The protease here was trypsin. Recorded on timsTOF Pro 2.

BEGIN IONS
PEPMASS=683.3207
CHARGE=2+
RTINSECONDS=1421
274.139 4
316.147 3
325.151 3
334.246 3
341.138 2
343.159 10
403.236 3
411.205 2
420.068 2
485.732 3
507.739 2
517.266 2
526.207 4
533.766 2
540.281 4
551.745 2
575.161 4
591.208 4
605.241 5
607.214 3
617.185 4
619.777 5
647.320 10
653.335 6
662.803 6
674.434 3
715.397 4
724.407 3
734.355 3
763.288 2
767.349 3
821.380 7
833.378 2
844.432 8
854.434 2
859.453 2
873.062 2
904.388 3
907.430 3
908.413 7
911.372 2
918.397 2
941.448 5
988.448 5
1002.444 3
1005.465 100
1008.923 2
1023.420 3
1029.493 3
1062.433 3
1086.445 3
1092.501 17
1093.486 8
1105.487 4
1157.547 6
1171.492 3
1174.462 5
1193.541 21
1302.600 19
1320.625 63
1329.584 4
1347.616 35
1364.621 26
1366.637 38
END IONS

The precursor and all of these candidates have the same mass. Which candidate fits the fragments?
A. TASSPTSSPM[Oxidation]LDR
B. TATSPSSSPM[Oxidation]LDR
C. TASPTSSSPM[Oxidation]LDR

B fits best. How many b and y ions does each candidate match? 5 for A, 9 for B and 6 for C.

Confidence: confident, 99%
Annotated peaks: 1005.465 is y9 | 1193.541 is y11 | 1092.501 is y10 | 647.320 is y5 | 343.159 is b4-H2O | 908.413 is y8 | 821.380 is y7 | 988.448 is y9-NH3 | 274.139 is b3 | 403.236 is y3 | 734.355 is y6